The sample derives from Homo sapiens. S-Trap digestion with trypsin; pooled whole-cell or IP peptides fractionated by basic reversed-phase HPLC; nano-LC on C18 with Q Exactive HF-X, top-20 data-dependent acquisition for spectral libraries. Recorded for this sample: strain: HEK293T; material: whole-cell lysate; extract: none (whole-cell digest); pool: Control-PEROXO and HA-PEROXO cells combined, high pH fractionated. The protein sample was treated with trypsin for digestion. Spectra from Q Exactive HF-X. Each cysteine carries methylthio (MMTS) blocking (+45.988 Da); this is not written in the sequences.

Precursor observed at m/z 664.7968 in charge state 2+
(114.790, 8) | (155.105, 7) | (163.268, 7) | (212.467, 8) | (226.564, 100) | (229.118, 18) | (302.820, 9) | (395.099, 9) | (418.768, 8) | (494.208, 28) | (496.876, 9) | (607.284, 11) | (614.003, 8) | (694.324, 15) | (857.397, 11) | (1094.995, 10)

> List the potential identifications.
{"IDENYSLPTCK": "99%"}

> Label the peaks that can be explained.
b2 = 229.118, y4 = 494.208, y5 = 607.284, y6 = 694.324, y7 = 857.397

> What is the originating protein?
SEC23-interacting protein (SEC23IP, Q9Y6Y8), residues 805 to 815.

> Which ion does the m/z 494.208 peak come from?
The ion at m/z 494.208 is y4, corresponding to the last 4 residues (PTCK), charge 1+.